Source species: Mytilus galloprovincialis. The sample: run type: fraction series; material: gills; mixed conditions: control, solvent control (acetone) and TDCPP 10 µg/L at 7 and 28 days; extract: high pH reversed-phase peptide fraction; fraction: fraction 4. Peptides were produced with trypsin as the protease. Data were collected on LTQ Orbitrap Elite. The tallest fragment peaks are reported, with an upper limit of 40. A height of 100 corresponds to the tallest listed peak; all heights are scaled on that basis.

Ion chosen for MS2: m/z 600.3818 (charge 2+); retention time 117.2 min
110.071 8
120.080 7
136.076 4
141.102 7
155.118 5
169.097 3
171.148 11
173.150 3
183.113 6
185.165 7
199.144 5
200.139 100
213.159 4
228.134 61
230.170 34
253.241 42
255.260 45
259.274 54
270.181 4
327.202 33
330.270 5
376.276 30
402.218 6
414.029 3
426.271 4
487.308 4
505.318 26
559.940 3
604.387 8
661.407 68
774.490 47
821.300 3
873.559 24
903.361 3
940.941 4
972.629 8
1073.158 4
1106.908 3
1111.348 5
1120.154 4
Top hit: NIVVLGVEK(tmt)
Chance of being right: 99%
Share of listed intensity explained: 68%
Bonds covered: 7 of 8
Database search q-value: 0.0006
Observed mass: 1198.749 Da
Order taken from the database: N1-I2
Fragment assignments: 171.148 = VV-CO internal; 185.165 = IV-CO internal; 199.144 = VV internal; 200.139 = a2; 213.159 = IV internal; 228.134 = b2; 230.170 = cleaved tag; 270.181 = VLG internal; 327.202 = b3; 376.276 = y1; 426.271 = b4; 487.308 = y2-H2O; 505.318 = y2; 604.387 = y3; 661.407 = y4; 774.490 = y5; 873.559 = y6; 972.629 = y7